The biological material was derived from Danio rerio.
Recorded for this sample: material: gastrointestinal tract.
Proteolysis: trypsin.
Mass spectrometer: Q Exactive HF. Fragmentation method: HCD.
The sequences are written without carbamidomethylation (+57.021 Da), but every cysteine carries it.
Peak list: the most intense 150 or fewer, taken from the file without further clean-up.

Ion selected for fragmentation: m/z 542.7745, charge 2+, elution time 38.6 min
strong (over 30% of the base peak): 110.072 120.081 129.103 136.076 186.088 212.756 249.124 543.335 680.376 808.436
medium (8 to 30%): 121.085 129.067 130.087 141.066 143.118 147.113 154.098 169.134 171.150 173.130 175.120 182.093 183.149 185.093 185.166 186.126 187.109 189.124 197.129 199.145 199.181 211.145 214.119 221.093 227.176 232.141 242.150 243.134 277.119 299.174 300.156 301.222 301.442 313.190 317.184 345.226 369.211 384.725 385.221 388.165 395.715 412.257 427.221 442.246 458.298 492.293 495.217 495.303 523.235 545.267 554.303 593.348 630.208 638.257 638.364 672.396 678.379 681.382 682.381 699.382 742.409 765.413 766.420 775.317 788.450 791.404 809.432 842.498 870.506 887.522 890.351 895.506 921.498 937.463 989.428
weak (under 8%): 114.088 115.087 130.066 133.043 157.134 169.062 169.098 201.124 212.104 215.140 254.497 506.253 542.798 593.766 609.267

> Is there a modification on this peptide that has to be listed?
Nope.

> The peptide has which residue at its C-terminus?
Arginine, symbol R.

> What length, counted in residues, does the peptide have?
The peptide is 9 residues long.

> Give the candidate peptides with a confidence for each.
1. FEQSTFLGR 0.99

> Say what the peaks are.
immonium F (120.081), immonium F 13C (121.085), y1 (175.120), y2 (232.141), a2 (249.124), b2 (277.119), y3 (345.226), y7-H2O^2 (395.715), y4 (492.293), y5 (593.348), y6 (680.376), y6 13C (681.382), y7-NH3 (791.404), y7 (808.436), y7 13C (809.432)